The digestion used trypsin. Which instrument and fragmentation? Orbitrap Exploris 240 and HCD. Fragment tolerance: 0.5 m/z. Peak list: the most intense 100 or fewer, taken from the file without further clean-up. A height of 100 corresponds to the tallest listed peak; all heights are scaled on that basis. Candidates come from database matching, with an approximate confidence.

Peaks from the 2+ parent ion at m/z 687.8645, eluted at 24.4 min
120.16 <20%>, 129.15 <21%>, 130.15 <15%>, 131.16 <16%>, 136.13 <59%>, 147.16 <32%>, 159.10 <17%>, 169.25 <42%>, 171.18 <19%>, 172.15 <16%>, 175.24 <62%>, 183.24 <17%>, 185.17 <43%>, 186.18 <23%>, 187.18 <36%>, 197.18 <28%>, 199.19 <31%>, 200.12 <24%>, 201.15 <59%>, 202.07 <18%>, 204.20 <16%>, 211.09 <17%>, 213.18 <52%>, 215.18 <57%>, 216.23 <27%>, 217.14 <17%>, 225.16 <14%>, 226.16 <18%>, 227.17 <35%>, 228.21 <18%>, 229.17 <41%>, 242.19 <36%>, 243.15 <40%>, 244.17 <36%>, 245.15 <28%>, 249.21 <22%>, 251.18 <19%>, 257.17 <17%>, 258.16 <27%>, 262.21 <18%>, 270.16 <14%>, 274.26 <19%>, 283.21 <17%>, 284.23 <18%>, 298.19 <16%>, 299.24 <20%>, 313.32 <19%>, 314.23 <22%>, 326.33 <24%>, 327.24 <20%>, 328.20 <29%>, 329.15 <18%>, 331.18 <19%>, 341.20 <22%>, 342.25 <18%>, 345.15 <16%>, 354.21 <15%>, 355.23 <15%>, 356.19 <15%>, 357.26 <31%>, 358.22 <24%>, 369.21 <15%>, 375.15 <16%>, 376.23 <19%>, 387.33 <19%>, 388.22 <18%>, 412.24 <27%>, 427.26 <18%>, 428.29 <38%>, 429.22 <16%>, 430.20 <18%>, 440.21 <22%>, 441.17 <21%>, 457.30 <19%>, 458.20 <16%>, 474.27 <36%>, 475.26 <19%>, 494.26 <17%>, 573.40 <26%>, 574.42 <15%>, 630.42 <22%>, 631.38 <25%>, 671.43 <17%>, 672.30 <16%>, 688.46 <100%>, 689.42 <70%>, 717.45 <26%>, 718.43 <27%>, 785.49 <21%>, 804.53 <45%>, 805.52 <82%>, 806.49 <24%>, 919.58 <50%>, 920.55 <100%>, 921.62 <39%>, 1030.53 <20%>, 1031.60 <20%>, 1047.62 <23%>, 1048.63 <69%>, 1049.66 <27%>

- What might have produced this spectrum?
  1. VDIQDSSGVSIVR - firm, 99%

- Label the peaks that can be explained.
  y1 175.24 | y2 274.26 | y3 387.33 | y4 474.27 | y5 573.40 | y6 630.42 | y7 717.45 | y8 804.53 | y9 919.58 | y10 1047.62 | b2 215.18 | b3 328.20 | y4-NH3 457.30 | b2-H2O 197.18 | a2 187.18 | a4 428.29

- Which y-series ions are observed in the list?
  y1, y2, y3, y4, y5, y6, y7, y8, y9 and y10.